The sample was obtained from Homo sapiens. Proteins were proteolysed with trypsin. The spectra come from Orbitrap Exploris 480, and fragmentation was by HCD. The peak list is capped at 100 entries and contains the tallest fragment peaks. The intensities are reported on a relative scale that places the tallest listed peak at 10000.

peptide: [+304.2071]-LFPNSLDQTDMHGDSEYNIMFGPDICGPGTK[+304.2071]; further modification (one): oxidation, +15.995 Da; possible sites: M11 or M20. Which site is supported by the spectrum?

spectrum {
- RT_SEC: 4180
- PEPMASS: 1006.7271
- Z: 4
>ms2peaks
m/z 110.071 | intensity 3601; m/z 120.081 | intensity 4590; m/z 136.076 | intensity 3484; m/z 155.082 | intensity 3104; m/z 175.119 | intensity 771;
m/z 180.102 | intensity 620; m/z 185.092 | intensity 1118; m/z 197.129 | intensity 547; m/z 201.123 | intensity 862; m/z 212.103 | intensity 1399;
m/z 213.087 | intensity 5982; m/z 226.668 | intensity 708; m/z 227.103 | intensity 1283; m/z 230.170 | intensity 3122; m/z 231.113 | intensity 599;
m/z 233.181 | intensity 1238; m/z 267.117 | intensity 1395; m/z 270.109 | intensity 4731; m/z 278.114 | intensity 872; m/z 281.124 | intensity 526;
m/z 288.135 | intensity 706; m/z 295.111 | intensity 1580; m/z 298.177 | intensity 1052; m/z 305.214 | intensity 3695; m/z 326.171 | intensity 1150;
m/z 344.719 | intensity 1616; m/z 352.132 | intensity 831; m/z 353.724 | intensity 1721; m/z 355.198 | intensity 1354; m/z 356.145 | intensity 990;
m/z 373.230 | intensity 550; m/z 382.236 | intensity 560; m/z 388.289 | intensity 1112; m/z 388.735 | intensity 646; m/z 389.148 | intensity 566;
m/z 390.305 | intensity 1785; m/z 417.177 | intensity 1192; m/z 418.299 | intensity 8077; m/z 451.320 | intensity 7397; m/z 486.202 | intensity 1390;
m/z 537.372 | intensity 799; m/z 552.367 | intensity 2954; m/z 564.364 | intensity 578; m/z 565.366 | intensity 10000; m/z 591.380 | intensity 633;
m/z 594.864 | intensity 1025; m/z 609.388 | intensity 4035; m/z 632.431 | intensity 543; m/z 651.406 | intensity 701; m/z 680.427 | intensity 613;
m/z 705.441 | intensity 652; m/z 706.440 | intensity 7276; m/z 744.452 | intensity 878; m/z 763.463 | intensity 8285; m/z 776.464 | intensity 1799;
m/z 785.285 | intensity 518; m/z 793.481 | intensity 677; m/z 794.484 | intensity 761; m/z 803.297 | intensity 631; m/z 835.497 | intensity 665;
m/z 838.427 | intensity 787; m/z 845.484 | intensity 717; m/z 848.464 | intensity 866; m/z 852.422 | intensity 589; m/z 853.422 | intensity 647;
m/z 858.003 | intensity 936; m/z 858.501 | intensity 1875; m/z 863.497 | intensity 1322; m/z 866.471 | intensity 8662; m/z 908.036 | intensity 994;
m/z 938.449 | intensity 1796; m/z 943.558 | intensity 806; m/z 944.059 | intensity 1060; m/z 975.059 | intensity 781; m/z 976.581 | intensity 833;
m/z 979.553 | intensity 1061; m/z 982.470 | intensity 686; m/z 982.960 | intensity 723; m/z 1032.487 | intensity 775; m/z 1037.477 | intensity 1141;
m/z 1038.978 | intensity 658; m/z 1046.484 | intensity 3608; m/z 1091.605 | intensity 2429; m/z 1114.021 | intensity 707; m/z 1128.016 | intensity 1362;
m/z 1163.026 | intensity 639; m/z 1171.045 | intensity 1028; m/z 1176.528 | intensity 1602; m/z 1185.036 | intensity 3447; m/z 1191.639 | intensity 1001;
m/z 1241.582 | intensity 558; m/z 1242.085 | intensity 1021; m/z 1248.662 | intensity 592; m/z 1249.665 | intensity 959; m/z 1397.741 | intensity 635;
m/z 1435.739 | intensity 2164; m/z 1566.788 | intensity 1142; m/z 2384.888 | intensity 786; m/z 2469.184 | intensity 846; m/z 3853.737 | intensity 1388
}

When tested against b(14)²⁺ at 938.449, b(16)²⁺ at 1046.484 and b(18)²⁺ at 1185.036, the placement at M20 holds and the placement at M11 does not. The modification is on M20: [+304.2071]-LFPNSLDQTDMHGDSEYNIM[+15.9949]FGPDICGPGTK[+304.2071].

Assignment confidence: secure
Assignments:
565.366 b(2)
866.471 y(6)
763.463 y(5)
418.299 b(1)
451.320 y(1)
706.440 y(4)
213.087 int PD
270.109 int GPD
120.081 F immonium
609.388 y(3)
305.214 intact tag
1046.484 b(16)²⁺
110.071 H immonium
136.076 Y immonium
1185.036 b(18)²⁺
155.082 int GP
552.367 y(2)
1091.605 b(7)
1435.739 b(10)
776.464 b(4)
938.449 b(14)²⁺
390.305 a(1)
353.724 y(4)²⁺
344.719 y(4)-H2O²⁺
1176.528 b(18)-NH3²⁺
295.111 int M[+15.9949]F
212.103 int PN
267.117 int M[+15.9949]F-CO
486.202 int PDICG
1128.016 b(17)²⁺
863.497 b(5)
417.177 int FGPD
326.171 int PDI
1566.788 b(11)
1037.477 b(16)-H2O²⁺
185.092 int PD-CO
979.553 y(7)
1242.085 b(19)²⁺ isotope
1191.639 y(9)
278.114 int YN
848.464 y(6)-H2O
201.123 int SL
976.581 b(6)
352.132 int M[+15.9949]FG
537.372 a(2)
845.484 b(5)-H2O
835.497 a(5)
591.380 y(3)-H2O
1248.662 y(10)
852.422 b(12)²⁺
389.148 int DICG
382.236 y(5)²⁺
1241.582 b(19)²⁺
373.230 y(5)-H2O²⁺